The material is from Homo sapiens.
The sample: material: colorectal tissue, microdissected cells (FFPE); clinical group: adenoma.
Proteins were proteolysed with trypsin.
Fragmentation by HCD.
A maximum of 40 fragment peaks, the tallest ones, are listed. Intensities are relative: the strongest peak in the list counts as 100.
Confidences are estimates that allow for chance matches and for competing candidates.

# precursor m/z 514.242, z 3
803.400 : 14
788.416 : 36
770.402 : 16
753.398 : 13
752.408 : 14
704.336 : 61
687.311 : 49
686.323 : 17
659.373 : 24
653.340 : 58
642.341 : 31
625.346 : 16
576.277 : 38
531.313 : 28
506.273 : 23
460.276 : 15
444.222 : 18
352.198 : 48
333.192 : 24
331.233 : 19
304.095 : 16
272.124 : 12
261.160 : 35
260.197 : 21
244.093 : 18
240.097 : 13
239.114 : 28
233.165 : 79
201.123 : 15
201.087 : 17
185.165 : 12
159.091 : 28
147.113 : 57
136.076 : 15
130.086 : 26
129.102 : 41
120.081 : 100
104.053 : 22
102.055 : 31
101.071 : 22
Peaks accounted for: 101.071 immonium Q; 104.053 immonium M; 120.081 immonium F; 129.102 y1-18; 130.086 y1-17; 147.113 y1; 159.091 immonium W; 233.165 a2; 244.093 internal QD; 261.160 b2; 304.095 internal MGD; 333.192 y2; 444.222 y3-17; 576.277 y4; 686.323 y5-18; 687.311 y5-17; 704.336 y5; 803.400 y6
First choice: FIMGDSSVQDQWK
Assignment confidence: high
Other contenders: none found
Formula: C68H101N17O22S
Monoisotopic mass: 1539.7028 Da
Share of listed intensity explained: 57%
Organism: Homo sapiens
Precursor neutral mass: 1539.704 Da
Order taken from the database: F1-I2, M3-S7, D10-Q11